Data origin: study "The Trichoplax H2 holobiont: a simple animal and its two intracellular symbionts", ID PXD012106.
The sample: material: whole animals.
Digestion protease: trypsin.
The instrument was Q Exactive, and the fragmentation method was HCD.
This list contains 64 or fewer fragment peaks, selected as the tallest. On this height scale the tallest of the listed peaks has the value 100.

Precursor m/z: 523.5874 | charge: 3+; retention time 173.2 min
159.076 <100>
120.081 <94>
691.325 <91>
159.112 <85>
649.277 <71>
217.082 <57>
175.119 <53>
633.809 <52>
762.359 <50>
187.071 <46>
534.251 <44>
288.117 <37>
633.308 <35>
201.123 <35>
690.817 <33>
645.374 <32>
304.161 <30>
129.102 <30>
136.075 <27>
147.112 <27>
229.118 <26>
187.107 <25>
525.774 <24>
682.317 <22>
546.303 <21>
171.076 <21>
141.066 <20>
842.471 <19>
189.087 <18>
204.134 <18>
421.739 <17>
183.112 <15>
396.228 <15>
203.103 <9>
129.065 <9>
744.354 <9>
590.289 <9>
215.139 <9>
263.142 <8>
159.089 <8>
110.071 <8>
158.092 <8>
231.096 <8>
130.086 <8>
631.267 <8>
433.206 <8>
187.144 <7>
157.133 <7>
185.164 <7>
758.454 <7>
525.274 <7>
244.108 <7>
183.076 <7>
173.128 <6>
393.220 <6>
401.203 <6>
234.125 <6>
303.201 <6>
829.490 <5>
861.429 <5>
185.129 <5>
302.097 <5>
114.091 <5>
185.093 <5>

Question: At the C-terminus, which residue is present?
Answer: R, arginine.

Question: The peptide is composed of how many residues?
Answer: 14 amino acid residues.

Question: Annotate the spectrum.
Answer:
120.081,imm(F)
158.092,y1-NH3
159.112,a2
175.119,y1
187.107,b2
304.161,y2
433.206,y3
534.251,y4
631.267,y5-H2O
649.277,y5
744.354,y6-H2O
762.359,y6
861.429,y7

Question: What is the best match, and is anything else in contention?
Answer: SVTESGFVLDTEER
Reliability: 99%
Another precursor seems to contribute: TDAIVGWVGK (2+, m/z 523.29): y1 147.112, y2 204.134, b2 217.082, b3 288.117, y3 303.201, b4 401.203, y5 546.303, y6 645.374, y7 758.454, y8 829.490